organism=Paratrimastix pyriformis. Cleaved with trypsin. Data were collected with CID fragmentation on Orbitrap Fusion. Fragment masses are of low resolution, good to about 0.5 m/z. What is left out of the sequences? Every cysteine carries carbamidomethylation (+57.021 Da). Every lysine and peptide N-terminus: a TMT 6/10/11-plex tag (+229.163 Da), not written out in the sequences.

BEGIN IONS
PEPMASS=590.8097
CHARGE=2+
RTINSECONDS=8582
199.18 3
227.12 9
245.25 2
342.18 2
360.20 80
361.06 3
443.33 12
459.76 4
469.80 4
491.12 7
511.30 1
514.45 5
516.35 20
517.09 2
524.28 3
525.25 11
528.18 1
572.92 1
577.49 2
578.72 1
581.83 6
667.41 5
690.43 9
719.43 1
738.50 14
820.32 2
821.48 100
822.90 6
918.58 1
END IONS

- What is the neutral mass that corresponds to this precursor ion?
  1179.605 Da, where the mass equals 2 times (m/z − 1.00728).

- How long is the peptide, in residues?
  The peptide is 8 residues long.

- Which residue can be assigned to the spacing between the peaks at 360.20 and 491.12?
  Subtraction gives 130.92, which matches the residue mass of methionine (M) (131.04).

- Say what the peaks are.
  360.20 = y3; 361.06 = y3+i; 491.12 = y4; 581.83 = p-H2O(2+); 690.43 = b4; 821.48 = b5; 918.58 = b6

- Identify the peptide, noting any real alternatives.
  VTFLMPED, firm

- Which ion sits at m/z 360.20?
  The annotation at m/z 360.20 is y3, which stands for the last 3 residues (PED), charge 1+.

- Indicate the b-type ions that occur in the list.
  b4, b5 and b6.

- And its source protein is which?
  threonine--tRNA ligase (PAPYR_30, A0ABQ8UUP6), residues 64 to 71.